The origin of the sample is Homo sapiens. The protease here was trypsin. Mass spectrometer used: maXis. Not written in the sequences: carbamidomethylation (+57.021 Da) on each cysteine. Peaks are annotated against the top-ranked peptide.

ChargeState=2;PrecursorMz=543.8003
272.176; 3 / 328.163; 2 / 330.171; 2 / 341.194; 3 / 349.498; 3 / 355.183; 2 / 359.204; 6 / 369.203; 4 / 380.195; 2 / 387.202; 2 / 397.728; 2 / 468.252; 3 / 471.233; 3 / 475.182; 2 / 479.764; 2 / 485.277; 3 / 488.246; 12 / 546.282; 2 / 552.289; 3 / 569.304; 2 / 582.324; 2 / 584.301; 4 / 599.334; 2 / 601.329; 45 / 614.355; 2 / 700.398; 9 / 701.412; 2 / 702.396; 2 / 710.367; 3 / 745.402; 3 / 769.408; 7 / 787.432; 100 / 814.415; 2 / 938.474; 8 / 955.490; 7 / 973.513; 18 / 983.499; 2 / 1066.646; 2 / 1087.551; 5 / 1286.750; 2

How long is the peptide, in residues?
9 amino acid residues.

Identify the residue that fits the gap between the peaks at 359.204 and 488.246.
Spacing 129.042 -> glutamate (E), residue mass 129.043.

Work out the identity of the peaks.
341.194 (y3-H2O), 359.204 (y3), 387.202 (b3), 488.246 (y4), 584.301 (y5-NH3), 601.329 (y5), 700.398 (y6), 787.432 (y7), 955.490 (y8-H2O), 973.513 (y8)

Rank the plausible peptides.
#1 IWSVLESPR (prob. 99%)

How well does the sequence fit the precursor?
The m/z should be 543.8007 in theory, so the error is -0.8 ppm.

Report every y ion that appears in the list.
y3, y4, y5, y6, y7 and y8.

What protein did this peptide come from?
MAM domain-containing protein 2 (MAMDC2, Q7Z304), residues 443 to 451.